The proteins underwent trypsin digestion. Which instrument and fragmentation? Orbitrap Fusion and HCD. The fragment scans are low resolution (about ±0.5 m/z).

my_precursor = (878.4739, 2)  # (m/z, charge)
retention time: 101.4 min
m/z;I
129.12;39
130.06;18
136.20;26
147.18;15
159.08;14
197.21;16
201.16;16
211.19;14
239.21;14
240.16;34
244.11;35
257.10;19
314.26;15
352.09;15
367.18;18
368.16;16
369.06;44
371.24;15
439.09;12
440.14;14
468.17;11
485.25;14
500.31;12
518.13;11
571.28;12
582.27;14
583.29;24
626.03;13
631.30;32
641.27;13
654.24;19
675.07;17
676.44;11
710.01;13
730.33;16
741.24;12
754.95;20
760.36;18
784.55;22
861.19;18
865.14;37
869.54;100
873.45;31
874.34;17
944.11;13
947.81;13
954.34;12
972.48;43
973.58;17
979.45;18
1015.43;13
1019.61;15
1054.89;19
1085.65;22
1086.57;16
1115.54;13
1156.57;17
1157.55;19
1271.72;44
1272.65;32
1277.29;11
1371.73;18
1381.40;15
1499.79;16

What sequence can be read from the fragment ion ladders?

Precursor m/z = 878.4739, charge = 2+, neutral mass = 1754.933 Da.

y-ion series, C-terminus onward, starting at 19.018 (water plus a proton):
y1 147.18: +128.16 = K/Q
y? 518.13: +370.95 = an unassigned stretch
y? 631.30: +113.17 = L/I
y? 760.36: +129.06 = E
y? 873.45: +113.09 = L/I
y? 972.48: +99.03 = V
y? 1085.65: +113.17 = L/I
y? 1156.57: +70.92 = A
y? 1271.72: +115.15 = D
y? 1499.79: +228.07 = tentatively D + L/I, or E + V, or M + P, or N + N, order unknown
Remaining mass between the last y ion and MH+: 256.15 = perhaps K/Q + K/Q

b-ion ladder, read starting at the N-terminus, from a single proton (1.007):
b2 257.10: +256.09 = perhaps K/Q + K/Q
b4 485.25: +228.15 = tentatively D + L/I, or E + V, or M + P, or N + N, order unknown

What the steps support is {256.09}{228.15}DALVLEL{370.95}(K/Q); they leave the rest open. L is written for L/I.

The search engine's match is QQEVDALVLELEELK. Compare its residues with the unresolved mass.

QQ weighs 256.117, for the gap of 256.09.
EV weighs 228.111, for the gap of 228.15.
EEL weighs 371.169, for the gap of 370.95.
Peptide mass: 1754.930 Da (calculated).

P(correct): 99%
Peak assignments: {"147.18": "y1", "518.13": "y4", "631.30": "y5", "760.36": "y6", "873.45": "y7", "972.48": "y8", "1085.65": "y9", "1156.57": "y10", "1271.72": "y11", "1499.79": "y13", "257.10": "b2", "485.25": "b4", "129.12": "y1-H2O", "371.24": "y3-H2O", "500.31": "y4-H2O", "240.16": "b2-NH3", "369.06": "b3-NH3", "468.17": "b4-NH3", "582.27": "b5-H2O", "583.29": "b5-NH3", "654.24": "b6-NH3", "979.45": "b9-NH3", "869.54": "precursor-H2O++", "874.34": "y7 iso1", "973.58": "y8 iso1", "1086.57": "y9 iso1", "1272.65": "y11 iso1"}